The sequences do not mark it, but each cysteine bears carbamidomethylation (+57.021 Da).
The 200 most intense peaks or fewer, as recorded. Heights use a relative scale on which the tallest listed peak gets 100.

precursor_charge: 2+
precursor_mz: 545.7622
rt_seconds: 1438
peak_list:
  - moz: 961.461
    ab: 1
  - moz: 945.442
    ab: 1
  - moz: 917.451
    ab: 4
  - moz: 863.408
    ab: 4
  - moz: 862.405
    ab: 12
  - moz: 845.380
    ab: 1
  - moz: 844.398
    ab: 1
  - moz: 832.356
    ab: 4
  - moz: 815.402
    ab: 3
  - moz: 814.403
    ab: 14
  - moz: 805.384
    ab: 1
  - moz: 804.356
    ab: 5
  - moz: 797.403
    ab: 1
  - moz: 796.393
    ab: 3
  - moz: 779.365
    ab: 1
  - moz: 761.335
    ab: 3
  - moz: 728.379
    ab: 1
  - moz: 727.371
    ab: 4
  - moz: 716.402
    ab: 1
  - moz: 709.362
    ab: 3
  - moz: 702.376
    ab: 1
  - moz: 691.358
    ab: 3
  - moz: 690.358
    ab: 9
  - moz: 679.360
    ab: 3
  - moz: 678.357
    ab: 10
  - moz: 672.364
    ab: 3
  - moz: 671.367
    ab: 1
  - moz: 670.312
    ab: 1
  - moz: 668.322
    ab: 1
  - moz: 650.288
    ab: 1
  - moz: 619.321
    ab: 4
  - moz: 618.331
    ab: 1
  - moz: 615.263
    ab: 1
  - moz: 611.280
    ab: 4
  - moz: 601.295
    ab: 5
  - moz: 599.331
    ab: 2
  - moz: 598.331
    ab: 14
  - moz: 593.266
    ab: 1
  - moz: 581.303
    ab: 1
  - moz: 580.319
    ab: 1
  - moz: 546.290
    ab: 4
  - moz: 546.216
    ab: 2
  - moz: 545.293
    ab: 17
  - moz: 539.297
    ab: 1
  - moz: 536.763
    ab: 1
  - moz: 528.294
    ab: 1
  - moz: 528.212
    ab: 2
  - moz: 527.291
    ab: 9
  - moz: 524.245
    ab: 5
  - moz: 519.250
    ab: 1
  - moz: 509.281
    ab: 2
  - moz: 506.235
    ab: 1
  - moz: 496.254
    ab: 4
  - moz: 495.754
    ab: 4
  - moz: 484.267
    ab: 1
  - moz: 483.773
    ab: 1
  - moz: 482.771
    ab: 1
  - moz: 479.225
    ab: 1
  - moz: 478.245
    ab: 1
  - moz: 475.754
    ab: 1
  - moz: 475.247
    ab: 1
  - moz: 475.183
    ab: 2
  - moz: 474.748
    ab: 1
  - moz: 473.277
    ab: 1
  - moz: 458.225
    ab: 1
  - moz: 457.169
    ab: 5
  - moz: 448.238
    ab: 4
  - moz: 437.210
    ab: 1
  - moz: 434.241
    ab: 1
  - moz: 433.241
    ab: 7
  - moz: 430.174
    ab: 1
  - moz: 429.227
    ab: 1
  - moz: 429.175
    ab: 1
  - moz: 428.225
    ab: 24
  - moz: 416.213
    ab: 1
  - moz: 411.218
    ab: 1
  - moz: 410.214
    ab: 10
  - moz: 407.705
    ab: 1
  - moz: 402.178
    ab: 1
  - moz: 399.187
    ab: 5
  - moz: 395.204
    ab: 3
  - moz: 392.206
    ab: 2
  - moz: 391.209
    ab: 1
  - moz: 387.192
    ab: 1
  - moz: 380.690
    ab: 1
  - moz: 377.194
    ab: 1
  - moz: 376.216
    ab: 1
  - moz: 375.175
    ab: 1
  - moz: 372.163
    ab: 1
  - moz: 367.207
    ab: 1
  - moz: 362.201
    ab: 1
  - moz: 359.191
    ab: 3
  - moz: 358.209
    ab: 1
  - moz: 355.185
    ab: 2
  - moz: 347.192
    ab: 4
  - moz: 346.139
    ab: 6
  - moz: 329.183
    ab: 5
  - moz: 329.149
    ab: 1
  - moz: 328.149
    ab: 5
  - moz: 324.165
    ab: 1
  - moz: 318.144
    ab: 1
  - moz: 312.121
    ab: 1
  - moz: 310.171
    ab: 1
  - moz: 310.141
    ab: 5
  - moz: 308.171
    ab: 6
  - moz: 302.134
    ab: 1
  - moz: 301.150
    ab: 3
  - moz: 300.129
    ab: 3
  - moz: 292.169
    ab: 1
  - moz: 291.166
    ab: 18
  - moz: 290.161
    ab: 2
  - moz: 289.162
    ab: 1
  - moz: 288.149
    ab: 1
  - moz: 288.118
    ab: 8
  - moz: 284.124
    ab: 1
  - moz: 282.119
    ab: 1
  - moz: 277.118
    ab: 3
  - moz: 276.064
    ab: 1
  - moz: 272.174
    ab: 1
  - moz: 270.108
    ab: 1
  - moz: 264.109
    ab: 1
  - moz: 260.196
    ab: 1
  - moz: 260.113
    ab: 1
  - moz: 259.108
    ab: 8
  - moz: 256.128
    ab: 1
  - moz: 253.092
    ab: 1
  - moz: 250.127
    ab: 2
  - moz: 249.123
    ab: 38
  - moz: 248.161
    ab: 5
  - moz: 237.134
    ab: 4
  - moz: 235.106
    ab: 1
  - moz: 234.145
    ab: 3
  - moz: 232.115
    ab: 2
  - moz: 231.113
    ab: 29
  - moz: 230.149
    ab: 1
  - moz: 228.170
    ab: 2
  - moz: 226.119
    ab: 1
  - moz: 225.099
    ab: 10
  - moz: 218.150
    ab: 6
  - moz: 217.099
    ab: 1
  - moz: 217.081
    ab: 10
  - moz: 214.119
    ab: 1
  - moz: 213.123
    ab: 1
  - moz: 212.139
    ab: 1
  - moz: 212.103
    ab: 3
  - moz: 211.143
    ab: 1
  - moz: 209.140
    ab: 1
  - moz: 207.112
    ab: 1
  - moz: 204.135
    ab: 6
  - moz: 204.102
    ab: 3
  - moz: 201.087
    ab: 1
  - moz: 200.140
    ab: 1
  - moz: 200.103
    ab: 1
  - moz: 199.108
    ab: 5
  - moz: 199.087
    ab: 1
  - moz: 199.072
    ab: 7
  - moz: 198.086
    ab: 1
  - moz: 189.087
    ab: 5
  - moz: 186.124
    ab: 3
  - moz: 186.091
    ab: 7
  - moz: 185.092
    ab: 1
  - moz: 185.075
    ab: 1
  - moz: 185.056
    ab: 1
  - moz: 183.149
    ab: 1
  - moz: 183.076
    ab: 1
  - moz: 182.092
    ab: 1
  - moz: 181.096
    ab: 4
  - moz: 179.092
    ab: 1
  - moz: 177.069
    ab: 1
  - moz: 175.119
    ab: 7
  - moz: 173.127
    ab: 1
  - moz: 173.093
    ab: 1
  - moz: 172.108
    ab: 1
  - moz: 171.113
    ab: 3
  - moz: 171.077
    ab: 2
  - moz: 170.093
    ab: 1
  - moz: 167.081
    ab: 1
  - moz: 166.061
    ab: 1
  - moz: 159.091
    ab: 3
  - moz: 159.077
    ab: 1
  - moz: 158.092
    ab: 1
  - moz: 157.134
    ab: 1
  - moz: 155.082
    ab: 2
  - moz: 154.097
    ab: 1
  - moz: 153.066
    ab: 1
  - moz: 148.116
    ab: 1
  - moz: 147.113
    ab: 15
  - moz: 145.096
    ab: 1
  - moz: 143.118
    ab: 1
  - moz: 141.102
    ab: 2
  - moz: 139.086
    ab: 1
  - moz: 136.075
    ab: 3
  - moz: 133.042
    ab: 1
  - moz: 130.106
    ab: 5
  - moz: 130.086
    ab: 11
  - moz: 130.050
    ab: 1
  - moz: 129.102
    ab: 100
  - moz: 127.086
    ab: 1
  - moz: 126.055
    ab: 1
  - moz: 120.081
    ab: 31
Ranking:
#1 EFSEAVHSGK, probability 0.99
Modified residues: none; Elemental formula: C47H71N13O17; Calculated monoisotopic mass: 1089.5091 Da; Explained intensity: 50%; Bond coverage: 8 of 9; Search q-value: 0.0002; Protein match: Glucose-6-phosphate isomerase (pgi, Q73K18); Location: 132-141; Protein's organism: Treponema denticola; Observed mass: 1089.510 Da; Order not shown by the fragments: E1-F2
Peak identities: 147.113 is y1; 204.135 is y2; 291.166 is y3; 428.225 is y4; 527.291 is y5; 598.331 is y6; 727.371 is y7; 814.403 is y8; 407.705 is y8++; 277.118 is b2; 129.102 is y1-H2O; 130.086 is y1-NH3; 186.124 is y2-H2O; 410.214 is y4-H2O; 509.281 is y5-H2O; 580.319 is y6-H2O; 581.303 is y6-NH3; 709.362 is y7-H2O; 355.185 is y7-H2O++; 796.393 is y8-H2O; 259.108 is b2-H2O; 346.139 is b3-H2O; 475.183 is b4-H2O; 249.123 is a2; 264.109 is int. HSG-H2O; 270.108 is int. SEA-H2O; 282.119 is int. HSG; 288.118 is int. SEA; 308.171 is int. AVH; 324.165 is int. VHS; 395.204 is int. AVHS; 120.081 is imm(F); 130.106 is y1-H2O 13C; 148.116 is y1 13C; 250.127 is a2 13C; 260.113 is b2-H2O 13C; 292.169 is y3 13C; 411.218 is y4-H2O 13C; 429.227 is y4 13C; 528.294 is y5 13C; 599.331 is y6 13C; 728.379 is y7 13C; 797.403 is y8-H2O 13C; 815.402 is y8 13C

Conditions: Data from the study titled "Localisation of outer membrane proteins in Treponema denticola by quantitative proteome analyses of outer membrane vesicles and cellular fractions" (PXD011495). Sample species: Treponema denticola ATCC 35405. Sample details: strain: ATCC 35405. The digest was prepared with trypsin. The spectra were recorded on Q Exactive.